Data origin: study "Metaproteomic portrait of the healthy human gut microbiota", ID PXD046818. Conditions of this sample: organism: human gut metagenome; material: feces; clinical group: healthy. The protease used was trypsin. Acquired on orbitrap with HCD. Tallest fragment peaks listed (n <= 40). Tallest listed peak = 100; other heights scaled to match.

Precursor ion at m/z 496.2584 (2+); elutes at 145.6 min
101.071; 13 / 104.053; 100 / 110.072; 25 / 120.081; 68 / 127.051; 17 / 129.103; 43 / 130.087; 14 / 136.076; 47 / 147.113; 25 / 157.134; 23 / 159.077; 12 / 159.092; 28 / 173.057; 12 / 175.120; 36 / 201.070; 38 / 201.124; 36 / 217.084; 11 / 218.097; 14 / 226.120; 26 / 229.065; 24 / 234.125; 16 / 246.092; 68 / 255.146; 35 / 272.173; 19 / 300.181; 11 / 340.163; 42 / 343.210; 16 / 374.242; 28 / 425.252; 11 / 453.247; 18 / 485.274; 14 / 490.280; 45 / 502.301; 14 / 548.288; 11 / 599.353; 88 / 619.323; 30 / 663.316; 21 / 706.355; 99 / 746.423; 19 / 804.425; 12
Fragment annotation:
mz,ion
147.113,y1
374.242,y3
502.301,y4
599.353,y5
300.181,y5^2
746.423,y6
246.092,b2
129.103,y1-H2O
130.087,y1-NH3
485.274,y4-NH3
229.065,b2-NH3
218.097,a2
340.163,int(PQN)
453.247,int(PQNL)
101.071,Q immonium
104.053,M immonium
120.081,F immonium
Call: MNFPQNLK
Posterior probability: 0.99
Mods: none | Elemental formula: C44H70N12O12S | Calculated monoisotopic mass: 990.4957 Da | Cleavages seen: 5 of 7 | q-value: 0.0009 | Measured neutral mass: 990.502 Da | Residues whose order the peaks leave open: M1-N2, N6-L7
Likely also present: GDISEFAPR, 2+, precursor 496.25. Ions: b2 173.057, y1 175.120, y2 272.173, y3 343.210, y4 490.280, y5 619.323, y6 706.355